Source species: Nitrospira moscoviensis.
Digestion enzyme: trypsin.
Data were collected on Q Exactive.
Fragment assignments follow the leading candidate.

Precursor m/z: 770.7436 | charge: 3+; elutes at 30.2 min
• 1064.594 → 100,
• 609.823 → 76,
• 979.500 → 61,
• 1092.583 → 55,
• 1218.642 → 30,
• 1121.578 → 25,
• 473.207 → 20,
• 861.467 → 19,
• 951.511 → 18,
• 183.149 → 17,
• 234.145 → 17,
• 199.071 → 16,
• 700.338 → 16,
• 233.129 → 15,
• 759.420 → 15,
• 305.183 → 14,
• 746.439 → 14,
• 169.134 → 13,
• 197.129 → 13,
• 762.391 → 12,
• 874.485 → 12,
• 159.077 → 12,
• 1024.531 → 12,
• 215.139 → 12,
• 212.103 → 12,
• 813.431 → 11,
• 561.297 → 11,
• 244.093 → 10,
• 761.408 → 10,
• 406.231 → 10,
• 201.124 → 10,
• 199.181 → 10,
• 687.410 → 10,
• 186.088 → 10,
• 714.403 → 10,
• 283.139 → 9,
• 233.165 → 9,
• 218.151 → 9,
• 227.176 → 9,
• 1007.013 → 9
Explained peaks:
159.077  int AS
197.129  int LT-H2O
215.139  int LT
234.145  y2+
244.093  int DAG
305.183  y3+
406.231  y4+
473.207  int PPYD
561.297  y11++
609.823  y12++
746.439  y8+
759.420  b7+
861.467  y9+
951.511  a9+
979.500  b9+
1024.531  y10+
1064.594  a10+
1092.583  b10+
1121.578  y11+
1218.642  y12+
Shortlist:
1. VARFVGEYGLPPYDAGVLTASK [90%]
Modifications: none
Formula: C107H164N26O31
Calculated monoisotopic mass: 2309.2056 Da
Precursor mass error: +1.5 ppm
Backbone bonds with an ion: 10 of 21
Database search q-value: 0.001
From protein: Aspartyl/glutamyl-tRNA(Asn/Gln) amidotransferase subunit B (gatB, A0A0K2GFU3)
Position in protein: 302-323
Measured neutral mass: 2309.209 Da
Residues the ladder does not order: V1-E7, Y8-G9, A15-L18, S21-K22